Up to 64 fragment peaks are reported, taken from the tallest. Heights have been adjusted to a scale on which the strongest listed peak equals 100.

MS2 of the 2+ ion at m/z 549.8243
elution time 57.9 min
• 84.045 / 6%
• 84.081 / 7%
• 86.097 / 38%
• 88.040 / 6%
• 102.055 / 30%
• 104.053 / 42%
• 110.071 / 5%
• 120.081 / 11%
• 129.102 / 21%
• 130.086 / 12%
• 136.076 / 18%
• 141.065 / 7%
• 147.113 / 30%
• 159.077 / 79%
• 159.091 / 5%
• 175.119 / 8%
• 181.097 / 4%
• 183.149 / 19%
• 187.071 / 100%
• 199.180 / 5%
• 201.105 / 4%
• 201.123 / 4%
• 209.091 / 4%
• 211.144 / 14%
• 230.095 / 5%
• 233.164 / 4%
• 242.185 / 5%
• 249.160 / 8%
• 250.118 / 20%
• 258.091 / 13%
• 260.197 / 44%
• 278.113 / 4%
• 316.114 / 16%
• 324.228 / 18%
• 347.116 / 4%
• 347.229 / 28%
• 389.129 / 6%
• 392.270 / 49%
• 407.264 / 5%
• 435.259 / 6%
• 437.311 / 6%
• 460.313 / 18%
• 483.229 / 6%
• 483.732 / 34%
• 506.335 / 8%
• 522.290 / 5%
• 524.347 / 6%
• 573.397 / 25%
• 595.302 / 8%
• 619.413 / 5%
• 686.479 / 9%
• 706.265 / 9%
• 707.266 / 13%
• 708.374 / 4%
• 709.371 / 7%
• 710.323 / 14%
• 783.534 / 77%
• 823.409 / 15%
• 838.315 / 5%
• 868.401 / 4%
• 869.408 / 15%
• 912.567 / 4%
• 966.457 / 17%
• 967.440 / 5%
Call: DAEPILISLK
Confidence: secure
Alternative assignments: none in contention
Backbone bonds with an ion: 8 of 9
Identified fragments: y1 = 147.113, y2 = 260.197, y3 = 347.229, y4 = 460.313, y5 = 573.397, y6 = 686.479, y7 = 783.534, y7²⁺ = 392.270, b2 = 187.071, b3 = 316.114, y1-H2O = 129.102, y1-NH3 = 130.086, y2-H2O = 242.185, a1 = 88.040, a2 = 159.077, internal PI-CO = 183.149, internal IS = 201.123, internal PI = 211.144, internal PIL = 324.228, internal PILI = 437.311, internal PILIS = 524.347, Imm-E-H2O = 84.045, Imm-K-NH3 = 84.081, Imm-L/I = 86.097, Imm-E = 102.055
Likely co-fragmented peptide: MPC(cam)WFDLK, charge 2, m/z 548.75; its peaks: b3 = 389.129, y4 = 522.290, y5 = 708.374, y6 = 868.401

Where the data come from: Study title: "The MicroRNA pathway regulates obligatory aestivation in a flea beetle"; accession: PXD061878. Sampled organism(s): Psylliodes chrysocephalus. Experimental condition: material: whole body, adult females (pool of 4). Protein cleavage by trypsin. The instrument was Q Exactive, and the fragmentation method was HCD.